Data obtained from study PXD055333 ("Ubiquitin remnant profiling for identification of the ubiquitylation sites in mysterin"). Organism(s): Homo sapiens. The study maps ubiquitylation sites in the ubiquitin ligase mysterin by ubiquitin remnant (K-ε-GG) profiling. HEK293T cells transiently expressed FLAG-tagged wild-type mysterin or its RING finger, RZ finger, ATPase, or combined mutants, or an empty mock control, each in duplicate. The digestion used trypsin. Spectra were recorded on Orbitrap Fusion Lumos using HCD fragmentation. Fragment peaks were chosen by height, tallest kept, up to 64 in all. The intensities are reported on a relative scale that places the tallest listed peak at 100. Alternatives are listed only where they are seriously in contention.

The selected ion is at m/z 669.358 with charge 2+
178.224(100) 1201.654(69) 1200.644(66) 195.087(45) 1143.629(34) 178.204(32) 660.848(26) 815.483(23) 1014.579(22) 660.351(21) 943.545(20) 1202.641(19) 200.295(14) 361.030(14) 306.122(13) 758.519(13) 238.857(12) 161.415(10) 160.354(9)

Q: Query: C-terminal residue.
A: Arginine, symbol R.

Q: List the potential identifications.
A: HGEAQVK(gg)IWR, confident

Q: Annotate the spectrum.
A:
195.087,b2
306.122,b3-H2O
660.351,parent-H2O^2
660.848,parent-NH3^2
815.483,y5
943.545,y6
1014.579,y7
1143.629,y8
1200.644,y9
1201.654,y9 13C

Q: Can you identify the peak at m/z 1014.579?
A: The ion observed at m/z 1014.579 is y7. It represents the last 7 residues (AQVKIWR), charge 1+.